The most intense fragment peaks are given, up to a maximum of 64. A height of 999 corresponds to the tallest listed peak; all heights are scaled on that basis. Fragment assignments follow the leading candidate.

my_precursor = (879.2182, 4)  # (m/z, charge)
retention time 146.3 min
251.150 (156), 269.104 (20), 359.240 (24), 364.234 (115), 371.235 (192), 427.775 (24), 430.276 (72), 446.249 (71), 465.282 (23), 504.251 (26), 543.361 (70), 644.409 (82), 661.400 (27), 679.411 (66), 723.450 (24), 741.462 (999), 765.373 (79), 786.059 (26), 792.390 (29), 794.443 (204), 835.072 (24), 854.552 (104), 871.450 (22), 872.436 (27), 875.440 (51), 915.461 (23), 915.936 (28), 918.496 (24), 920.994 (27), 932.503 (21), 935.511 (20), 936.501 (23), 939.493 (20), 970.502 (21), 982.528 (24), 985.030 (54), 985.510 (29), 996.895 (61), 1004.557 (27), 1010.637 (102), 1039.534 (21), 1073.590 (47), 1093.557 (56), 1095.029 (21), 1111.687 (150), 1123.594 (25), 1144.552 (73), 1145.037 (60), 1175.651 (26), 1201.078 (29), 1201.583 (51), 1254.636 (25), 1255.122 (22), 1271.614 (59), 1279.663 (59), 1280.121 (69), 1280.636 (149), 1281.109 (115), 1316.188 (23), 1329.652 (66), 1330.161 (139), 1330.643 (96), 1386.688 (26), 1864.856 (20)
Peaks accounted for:
y3	359.24
y4	430.28
y5	543.36
y6	644.41
y7	741.46
y7(2+)	371.24
y8	854.55
y8(2+)	427.78
y10	1010.64
y11	1111.69
b2	251.15
b3	364.23
b4	465.28
b6	679.41
b7	794.44
b8(2+)	446.25
b11	1254.64
b24(2+)	1281.11
b25(2+)	1330.64
y7-18	723.45
b6-18	661.40
Top candidate: LHLTTIDPICFGDAFTGVERCITGVLPTLAALR (99%)
Modified residues: none
Mass error: -2.5 ppm
Share of listed intensity explained: 61%
Cleavages seen: 16 of 32
Protein: Vitellogenin (NEMVEDRAFT_v1g205229, A7S177)
Protein positions: 1059-1091
Species: Nematostella vectensis
Observed mass: 3512.844 Da

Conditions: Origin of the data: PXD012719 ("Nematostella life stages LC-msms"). Organism of origin: Nematostella vectensis. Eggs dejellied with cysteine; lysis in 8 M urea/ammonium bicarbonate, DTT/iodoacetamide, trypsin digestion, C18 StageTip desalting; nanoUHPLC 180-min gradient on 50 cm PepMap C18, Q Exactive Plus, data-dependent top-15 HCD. Digestion: trypsin. How were the ions fragmented? By HCD.